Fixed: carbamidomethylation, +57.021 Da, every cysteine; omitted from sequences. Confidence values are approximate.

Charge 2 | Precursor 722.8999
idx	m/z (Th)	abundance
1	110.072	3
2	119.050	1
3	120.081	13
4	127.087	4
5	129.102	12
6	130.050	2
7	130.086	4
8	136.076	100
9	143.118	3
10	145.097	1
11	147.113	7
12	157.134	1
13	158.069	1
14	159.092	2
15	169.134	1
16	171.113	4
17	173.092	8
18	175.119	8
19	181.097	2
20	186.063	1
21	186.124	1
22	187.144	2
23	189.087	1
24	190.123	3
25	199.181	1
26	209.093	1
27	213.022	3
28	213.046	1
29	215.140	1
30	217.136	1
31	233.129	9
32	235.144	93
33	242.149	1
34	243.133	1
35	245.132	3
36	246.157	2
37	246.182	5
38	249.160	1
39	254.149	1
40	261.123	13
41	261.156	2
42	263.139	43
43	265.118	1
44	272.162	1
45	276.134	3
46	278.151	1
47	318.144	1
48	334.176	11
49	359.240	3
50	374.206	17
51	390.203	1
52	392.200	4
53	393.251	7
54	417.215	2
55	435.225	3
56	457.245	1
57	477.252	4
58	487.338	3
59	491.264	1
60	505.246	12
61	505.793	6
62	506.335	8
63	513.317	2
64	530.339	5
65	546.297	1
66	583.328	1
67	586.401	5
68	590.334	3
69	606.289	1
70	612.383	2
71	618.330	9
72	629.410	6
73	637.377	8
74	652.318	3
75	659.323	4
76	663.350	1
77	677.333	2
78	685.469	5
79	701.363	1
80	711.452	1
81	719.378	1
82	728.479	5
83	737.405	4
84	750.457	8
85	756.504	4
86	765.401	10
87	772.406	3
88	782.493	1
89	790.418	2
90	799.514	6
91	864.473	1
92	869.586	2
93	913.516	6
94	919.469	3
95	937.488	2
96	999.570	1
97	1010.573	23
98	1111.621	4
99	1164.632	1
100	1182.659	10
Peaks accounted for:
120.081  imm F
129.102  y1-H2O
130.086  y1-NH3
136.076  imm Y
143.118  int. VA-CO
145.097  int. AT-CO
147.113  y1
171.113  int. VA
173.092  int. AT
233.129  int. PY-CO
235.144  a2
245.132  b2-H2O
246.182  y2
254.149  int. VAT-H2O
261.123  int. PY
263.139  b2
272.162  int. VAT
334.176  b3
374.206  int. PYL
392.200  int. MLF
393.251  y3
417.215  b4-H2O
435.225  b4
505.246  int. PYLM
505.793  y8++
506.335  y4
583.328  y10-NH3++
618.330  int. PYLML
637.377  y5
677.333  b6-H2O
750.457  y6
765.401  int. PYLMLF
790.418  b7-H2O
913.516  y7
1010.573  y8
1111.621  y9
1164.632  y10-H2O
1182.659  y10
Plausible peptides:
1. YVATPYLMLFVK (prob. 99%)
Mods: none
Elemental formula: C72H109N13O16S
Calculated mass: 1443.7836 Da
Bonds covered: 10 of 11
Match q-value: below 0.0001
Protein: Uncharacterized protein (DPMN_109177, A0A9D4QLQ9)
Position in protein: 661-672
Observed mass: 1443.785 Da
Order not fixed by the main ion series: Y1-V2

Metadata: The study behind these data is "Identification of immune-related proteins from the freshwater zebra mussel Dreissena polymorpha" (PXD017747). Origin (species): Dreissena polymorpha. The digesting enzyme was trypsin. Mass spectrometer: Q Exactive HF.